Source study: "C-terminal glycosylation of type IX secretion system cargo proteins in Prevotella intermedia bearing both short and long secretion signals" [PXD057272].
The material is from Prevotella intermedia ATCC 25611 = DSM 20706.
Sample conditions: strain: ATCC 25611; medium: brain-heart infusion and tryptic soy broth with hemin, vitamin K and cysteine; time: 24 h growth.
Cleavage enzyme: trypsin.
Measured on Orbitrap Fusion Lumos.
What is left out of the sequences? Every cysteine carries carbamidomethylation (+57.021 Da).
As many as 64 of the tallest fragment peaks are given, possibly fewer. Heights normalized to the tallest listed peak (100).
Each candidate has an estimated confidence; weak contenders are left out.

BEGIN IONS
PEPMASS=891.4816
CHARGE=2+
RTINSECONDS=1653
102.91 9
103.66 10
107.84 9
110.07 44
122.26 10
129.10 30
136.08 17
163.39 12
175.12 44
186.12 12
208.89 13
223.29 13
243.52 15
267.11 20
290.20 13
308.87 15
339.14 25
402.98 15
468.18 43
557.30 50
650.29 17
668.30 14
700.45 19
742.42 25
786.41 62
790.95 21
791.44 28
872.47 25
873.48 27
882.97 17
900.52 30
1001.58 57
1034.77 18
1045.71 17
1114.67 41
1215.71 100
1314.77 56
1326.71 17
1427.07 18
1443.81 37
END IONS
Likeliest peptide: NSHEVTLTEAGQKLVR
Certainty: very high
Other candidates: none close
Modified residues: none
Elemental formula: C75H128N24O26
Precursor mass error: +3.1 ppm
Intensity explained: 55%
Residues whose order the peaks leave open: N1-S2, E9-A10, G11-V15
Peak assignments: 110.07 is H immonium; 175.12 is y1; 267.11 is internal-HE; 339.14 is b3; 468.18 is b4; 650.29 is b6-H2O; 668.30 is b6; 700.45 is y6; 790.95 is y14++; 882.97 is p-NH3++; 900.52 is y8; 1001.58 is y9; 1114.67 is y10; 1215.71 is y11; 1314.77 is y12; 1443.81 is y13